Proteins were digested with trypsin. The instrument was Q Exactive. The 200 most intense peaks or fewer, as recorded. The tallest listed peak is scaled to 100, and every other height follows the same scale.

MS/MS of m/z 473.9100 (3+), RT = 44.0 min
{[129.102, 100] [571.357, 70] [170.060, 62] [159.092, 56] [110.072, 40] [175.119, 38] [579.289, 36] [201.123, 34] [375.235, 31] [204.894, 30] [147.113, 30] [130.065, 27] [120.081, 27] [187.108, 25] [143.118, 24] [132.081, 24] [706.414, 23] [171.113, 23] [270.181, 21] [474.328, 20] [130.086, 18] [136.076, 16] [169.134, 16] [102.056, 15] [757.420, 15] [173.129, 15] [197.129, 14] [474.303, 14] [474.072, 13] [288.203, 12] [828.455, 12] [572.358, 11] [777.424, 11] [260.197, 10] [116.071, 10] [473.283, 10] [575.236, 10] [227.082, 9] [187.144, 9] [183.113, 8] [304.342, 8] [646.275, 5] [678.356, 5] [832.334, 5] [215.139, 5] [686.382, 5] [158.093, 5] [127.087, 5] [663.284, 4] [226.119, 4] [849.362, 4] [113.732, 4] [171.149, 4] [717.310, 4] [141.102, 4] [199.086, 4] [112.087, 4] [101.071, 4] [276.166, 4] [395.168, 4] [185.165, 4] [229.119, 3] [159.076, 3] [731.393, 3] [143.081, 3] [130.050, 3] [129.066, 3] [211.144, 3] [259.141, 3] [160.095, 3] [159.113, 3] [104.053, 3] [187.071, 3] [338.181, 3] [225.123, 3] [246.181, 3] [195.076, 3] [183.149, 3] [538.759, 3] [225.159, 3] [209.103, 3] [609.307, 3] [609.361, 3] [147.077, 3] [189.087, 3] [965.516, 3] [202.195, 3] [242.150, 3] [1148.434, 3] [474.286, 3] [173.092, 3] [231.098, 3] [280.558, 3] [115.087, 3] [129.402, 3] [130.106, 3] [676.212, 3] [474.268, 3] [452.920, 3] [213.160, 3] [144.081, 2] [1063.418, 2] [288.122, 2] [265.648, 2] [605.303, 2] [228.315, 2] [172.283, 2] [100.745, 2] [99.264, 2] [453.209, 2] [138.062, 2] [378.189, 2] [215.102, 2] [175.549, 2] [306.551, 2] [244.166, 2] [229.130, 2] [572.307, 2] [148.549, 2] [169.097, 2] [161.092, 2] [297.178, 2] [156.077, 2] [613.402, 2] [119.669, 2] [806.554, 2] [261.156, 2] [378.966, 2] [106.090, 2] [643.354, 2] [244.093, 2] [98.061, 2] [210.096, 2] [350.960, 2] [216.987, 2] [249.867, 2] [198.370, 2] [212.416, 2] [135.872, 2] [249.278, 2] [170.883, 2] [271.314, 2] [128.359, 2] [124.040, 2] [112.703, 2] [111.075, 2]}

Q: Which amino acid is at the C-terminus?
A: R = arginine.

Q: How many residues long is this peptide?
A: 13 residues in total.

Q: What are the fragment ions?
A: 110.072: imm(H); 111.075: imm(H) M+1; 112.087: imm(R-NH3); 158.093: y1-NH3+; 159.092: imm(W); 160.095: imm(W) M+1; 175.119: y1+; 259.141: y2-NH3+; 276.166: y2+; 288.122: b5-NH3++; 375.235: y3+; 395.168: internal-HAAD; 571.357: y5+; 572.358: y5+ M+1; 575.236: b5-NH3+; 646.275: b6-NH3+; 686.382: y6+; 717.310: b7-NH3+; 757.420: y7+; 828.455: y8+; 832.334: b8-NH3+; 849.362: b8+; 965.516: y9+

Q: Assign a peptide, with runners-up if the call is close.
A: WGPNHAADPVVTR
P(correct): 99%
Lower-ranked matches: n/a

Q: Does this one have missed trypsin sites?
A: No missed cleavages.

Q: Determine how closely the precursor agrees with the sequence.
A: Since the calculated m/z is 473.9091, the error works out to +1.9 ppm.